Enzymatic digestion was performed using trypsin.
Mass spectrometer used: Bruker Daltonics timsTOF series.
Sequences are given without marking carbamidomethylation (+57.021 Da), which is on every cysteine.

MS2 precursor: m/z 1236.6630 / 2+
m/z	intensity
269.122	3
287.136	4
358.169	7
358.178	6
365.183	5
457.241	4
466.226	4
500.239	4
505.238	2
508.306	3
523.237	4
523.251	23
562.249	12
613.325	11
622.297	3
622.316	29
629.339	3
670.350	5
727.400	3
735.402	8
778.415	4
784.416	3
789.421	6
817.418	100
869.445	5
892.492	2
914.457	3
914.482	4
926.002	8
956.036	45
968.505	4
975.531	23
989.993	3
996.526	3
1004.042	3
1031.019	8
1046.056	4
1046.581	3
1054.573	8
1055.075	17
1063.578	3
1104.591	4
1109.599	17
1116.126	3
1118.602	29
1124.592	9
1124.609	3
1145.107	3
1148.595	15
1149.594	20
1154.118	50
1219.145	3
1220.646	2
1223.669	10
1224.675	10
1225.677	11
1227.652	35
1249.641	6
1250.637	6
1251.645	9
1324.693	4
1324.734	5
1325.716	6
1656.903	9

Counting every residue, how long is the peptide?
The peptide has 23 residues.

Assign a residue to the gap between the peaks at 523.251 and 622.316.
The gap comes to 99.065. The residue that fits is valine (V), residue mass 99.068.

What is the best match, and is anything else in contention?
1) VREDLGFPPLVTPTSQIVGTQAF [99%]

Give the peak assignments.
y3+ = 365.183 | y4+ = 466.226 | y5+ = 523.251 | y6+ = 622.316 | y7+ = 735.402 | y11+ = 1148.595 | y12+ = 1249.641 | b4+ = 500.239 | b5+ = 613.325 | b6+ = 670.350 | b7+ = 817.418 | b8+ = 914.482 | b10+ = 1124.609 | b11+ = 1223.669 | b12+ = 1324.734 | b16++ = 869.445 | b17++ = 926.002 | b18++ = 975.531 | b19++ = 1004.042 | b20++ = 1054.573 | b21++ = 1118.602 | b22++ = 1154.118 | y5-H2O+ = 505.238 | b20-NH3++ = 1046.056 | b21-H2O++ = 1109.599 | b22-H2O++ = 1145.107 | a7+ = 789.421 | prec-H2O++ = 1227.652 | int GTQ-H2O = 269.122 | int GTQ = 287.136 | int GTQA = 358.169 | b20++ M+1 = 1055.075 | y11+ M+1 = 1149.594 | b11+ M+1 = 1224.675 | b11+ M+2 = 1225.677 | y12+ M+1 = 1250.637 | y12+ M+2 = 1251.645

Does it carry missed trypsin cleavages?
The chain stayed uncut after R2, which makes 1.

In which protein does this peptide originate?
Oxaloacetate decarboxylase subunit alpha (oadA, A0A2Z4RP85), residues 328 to 350 (shared; other genes: 10).